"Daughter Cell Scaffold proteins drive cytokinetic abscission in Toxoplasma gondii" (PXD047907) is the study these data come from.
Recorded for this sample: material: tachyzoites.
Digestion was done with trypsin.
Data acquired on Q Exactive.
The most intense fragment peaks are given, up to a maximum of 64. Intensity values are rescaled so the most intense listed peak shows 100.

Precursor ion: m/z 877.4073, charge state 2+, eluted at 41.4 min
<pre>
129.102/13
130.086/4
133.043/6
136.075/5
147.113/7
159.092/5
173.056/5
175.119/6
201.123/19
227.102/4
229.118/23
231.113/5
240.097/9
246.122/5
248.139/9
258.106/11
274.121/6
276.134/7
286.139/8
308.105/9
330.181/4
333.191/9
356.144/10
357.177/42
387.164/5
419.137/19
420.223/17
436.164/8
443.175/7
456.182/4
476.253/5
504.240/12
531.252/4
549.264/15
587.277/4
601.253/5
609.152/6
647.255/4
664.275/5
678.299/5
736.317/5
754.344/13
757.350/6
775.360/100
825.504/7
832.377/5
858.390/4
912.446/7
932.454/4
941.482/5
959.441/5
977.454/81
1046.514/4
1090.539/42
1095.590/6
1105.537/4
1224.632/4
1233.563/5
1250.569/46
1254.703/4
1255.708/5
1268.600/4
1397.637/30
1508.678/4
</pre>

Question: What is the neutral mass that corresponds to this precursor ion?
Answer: 1752.800 Da, the result of (m/z minus 1.00728) times 2.

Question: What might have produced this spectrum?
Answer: VEQFC[Carbamidomethyl]ITTPEESWK
Match confidence: firm

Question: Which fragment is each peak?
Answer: 147.113 = y1, 333.191 = y2, 420.223 = y3, 549.264 = y4, 775.360 = y6, 977.454 = y8, 1090.539 = y9, 1250.569 = y10, 1397.637 = y11, 229.118 = b2, 357.177 = b3, 504.240 = b4, 664.275 = b5, 129.102 = y1-18, 130.086 = y1-17, 531.252 = y4-18, 757.350 = y6-18, 858.390 = y7-18, 959.441 = y8-18, 1508.678 = y12-17, 754.344 = y12-18^2, 201.123 = a2, 476.253 = a4, 227.102 = int(PE), 240.097 = int(EQ-18), 248.139 = int(QF-28), 258.106 = int(EQ), 274.121 = int(C[Carbamidomethyl]I), 276.134 = int(QF), 308.105 = int(FC[Carbamidomethyl]), 356.144 = int(PEE), 436.164 = int(QFC[Carbamidomethyl]), 443.175 = int(PEES), 133.043 = immonium C(cam), 159.092 = immonium W

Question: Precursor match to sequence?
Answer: theoretical_mz=877.4087; error=-1.6 ppm.

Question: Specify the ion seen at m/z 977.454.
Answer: m/z 977.454 is labelled y8, which refers to the last 8 residues (TTPEESWK), charge 1+.

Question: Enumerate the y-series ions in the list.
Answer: y1, y2, y3, y4, y6, y8, y9, y10 and y11.